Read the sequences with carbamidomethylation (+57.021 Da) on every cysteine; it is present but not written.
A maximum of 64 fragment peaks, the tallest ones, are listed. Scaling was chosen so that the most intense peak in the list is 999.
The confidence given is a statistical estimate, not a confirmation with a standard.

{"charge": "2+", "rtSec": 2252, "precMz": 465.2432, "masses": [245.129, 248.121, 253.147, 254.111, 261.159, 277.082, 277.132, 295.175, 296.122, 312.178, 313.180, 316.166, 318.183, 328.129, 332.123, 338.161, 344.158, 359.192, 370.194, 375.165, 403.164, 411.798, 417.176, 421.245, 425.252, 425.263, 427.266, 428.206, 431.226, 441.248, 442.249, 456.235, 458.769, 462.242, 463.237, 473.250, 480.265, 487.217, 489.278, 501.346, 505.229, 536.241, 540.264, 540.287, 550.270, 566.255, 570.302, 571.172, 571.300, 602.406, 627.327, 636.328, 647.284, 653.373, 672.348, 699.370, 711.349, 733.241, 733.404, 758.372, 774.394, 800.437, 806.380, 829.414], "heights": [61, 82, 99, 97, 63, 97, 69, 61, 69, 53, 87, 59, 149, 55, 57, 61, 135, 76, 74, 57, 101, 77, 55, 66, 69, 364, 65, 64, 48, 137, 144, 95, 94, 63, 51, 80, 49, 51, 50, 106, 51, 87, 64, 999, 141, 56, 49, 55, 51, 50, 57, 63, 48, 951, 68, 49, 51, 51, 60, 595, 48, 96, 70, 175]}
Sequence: [+42.0106]-SFLDLHR (99%)
Intensity explained: 38%; Backbone bonds with an ion: 5 of 6; Source protein: Type II secretion pathway protein C (CCNA_00171, A0A0H3C2Y0); Residues: 2-8
Assigned peaks:
- y2, 312.178
- y5-H2O++, 318.183
- y3, 425.263
- precursor-H2O++, 456.235
- b4-H2O, 487.217
- b4, 505.229
- y4, 540.287
- y5, 653.373
- y6, 800.437

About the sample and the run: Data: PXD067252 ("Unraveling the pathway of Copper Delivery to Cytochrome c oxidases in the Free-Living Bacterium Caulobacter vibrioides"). The specimen is from Caulobacter vibrioides NA1000. Recorded for this sample: strain: NA1000; material: whole cells. Cleaved with trypsin. Mass spectrometer: timsTOF Pro.